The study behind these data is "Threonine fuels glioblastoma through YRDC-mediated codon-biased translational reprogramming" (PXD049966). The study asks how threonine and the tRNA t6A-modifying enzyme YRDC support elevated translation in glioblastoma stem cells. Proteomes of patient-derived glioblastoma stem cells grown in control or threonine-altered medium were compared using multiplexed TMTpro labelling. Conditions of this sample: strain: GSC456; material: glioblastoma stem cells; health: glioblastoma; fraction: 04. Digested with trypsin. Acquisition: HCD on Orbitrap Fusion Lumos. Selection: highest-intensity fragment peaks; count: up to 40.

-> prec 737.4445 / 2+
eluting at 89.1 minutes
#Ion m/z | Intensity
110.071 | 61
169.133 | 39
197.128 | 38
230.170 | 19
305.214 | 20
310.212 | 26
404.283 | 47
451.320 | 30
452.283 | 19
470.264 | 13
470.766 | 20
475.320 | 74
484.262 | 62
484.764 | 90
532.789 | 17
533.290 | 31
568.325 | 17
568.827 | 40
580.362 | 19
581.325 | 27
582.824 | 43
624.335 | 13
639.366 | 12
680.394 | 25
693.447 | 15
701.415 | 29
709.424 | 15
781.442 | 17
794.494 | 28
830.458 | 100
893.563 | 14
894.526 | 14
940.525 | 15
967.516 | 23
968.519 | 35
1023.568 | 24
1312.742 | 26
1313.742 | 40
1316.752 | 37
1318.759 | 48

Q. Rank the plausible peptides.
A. [TMTpro]-FEVTLEK[TMTpro]
Probability correct: 99%

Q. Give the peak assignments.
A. y1 451.32; y2 580.36; y3 693.45; y4 794.49; y5 893.56; b1 452.28; b2 581.33; b3 680.39; b4 781.44; b5 894.53; b6 1023.57; cleaved tag 305.21

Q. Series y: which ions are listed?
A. y1, y2, y3, y4 and y5.

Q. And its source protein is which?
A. Vam6/Vps39-like protein (VPS39, Q96JC1), residues 62 to 68.

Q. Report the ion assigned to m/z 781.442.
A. Identity of m/z 781.442: b4 - the first 4 residues (FEVT), charge 1+.